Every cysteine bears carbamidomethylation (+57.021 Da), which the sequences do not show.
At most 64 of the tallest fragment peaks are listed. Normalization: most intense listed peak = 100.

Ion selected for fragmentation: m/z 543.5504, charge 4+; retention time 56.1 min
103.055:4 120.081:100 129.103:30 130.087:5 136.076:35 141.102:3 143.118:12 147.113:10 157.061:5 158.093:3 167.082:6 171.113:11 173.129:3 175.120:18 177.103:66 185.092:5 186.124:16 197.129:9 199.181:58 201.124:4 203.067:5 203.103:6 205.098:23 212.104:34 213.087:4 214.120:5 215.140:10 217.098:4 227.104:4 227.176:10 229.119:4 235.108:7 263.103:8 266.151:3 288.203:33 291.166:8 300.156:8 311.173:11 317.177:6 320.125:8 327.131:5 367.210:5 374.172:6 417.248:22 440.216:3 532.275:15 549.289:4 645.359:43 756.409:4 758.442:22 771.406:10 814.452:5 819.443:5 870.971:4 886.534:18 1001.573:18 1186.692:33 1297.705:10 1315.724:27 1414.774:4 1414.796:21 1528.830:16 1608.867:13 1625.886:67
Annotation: 175.120 (y1 +R); 288.203 (y2 +I); 417.248 (y3 +E); 532.275 (y4 +D); 645.359 (y5 +L); 758.442 (y6 +I); 886.534 (y7 +K); 1001.573 (y8 +D); 1186.692 (y10 +GK); 1315.724 (y11 +E); 1414.796 (y12 +V); 1528.830 (y13 +N); 1625.886 (y14 +P); 870.971 (y15(2+) +D); 227.176 (b2 +II); 158.093 (y1-NH3); 1297.705 (y11-H2O); 756.409 (y13-NH3(2+)); 1608.867 (y14-NH3); 199.181 (a2); 143.118 (internal IG-CO); 171.113 (internal IG); 177.103 (internal GF-CO); 185.092 (internal DP-CO); 186.124 (internal GK); 201.124 (internal VE-CO); 205.098 (internal GF); 212.104 (internal PN); 213.087 (internal DP); 214.120 (internal NV); 229.119 (internal VE); 235.108 (internal FD-CO); 263.103 (internal FD); 311.173 (internal PNV); 320.125 (internal GFD); 327.131 (internal DPN); 440.216 (internal PNVE); 120.081 (imm F)
Proposed peptide: IIGFDPNVEGKDKILDEIR (99%)
PTMs: none; Molecular formula: C97H159N25O31; Explained intensity: 79%; Bonds covered: 15 of 18; Protein match: 2',3'-cyclic-nucleotide 2'-phosphodiesterase/3'-nucleotidase (HMPREF9195_00555, A0AA87TFS9); Order not fixed by the main ion series: G3-F4, G10-K11

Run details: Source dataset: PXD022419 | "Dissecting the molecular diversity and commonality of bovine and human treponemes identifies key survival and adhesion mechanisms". Sample details: material: cell pellet. Cleavage enzyme: trypsin. Mass spectrometer: Q Exactive.